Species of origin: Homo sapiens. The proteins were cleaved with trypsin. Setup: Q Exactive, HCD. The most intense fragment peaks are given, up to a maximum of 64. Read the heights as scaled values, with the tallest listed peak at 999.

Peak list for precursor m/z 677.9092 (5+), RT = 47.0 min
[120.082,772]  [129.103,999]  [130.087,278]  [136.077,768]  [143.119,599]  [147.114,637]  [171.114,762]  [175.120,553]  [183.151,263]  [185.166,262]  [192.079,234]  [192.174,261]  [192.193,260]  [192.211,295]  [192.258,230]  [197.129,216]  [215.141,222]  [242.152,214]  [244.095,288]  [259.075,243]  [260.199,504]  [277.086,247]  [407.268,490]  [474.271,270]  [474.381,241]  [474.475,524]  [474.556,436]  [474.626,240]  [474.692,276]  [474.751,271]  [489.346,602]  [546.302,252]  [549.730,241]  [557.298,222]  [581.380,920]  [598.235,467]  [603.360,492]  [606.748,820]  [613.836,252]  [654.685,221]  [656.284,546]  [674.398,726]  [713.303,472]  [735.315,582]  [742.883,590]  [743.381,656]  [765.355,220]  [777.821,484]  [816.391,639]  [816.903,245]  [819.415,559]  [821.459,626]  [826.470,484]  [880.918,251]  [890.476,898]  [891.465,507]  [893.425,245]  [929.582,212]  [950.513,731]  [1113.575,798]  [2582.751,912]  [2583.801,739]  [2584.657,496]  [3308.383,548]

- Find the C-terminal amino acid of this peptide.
  Lysine (K)

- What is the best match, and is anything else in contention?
  SKDHEEDQENVNEAEM[Oxidation]EEIYEFAATQRK
Posterior probability: 0.99

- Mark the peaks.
  y1-H2O 129.103, b10++ 606.748, y9 1113.575, Imm-F 120.082, Imm-Y 136.077, y8 950.513, y6 674.398, y12++ iso1 743.381, y13++ 816.391, y1 147.114, y7 821.459, y12++ 742.883, b11++ 656.284, y5 603.360, b13++ 777.821, b12++ 713.303, b10-NH3++ 598.235, y1-NH3 130.087, y10++ 613.836, y14++ 880.918, b9++ 549.730, y9++ 557.298

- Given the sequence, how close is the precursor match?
  Compared with the calculated m/z (677.9010), the error amounts to +12.0 ppm.

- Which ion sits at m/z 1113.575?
  At m/z 1113.575 the ion is y9, which denotes the last 9 residues (YEFAATQRK), charge 1+.

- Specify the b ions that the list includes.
  b9, b10, b11, b12 and b13.

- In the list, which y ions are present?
  y1, y5, y6, y7, y8, y9, y10, y12, y13 and y14.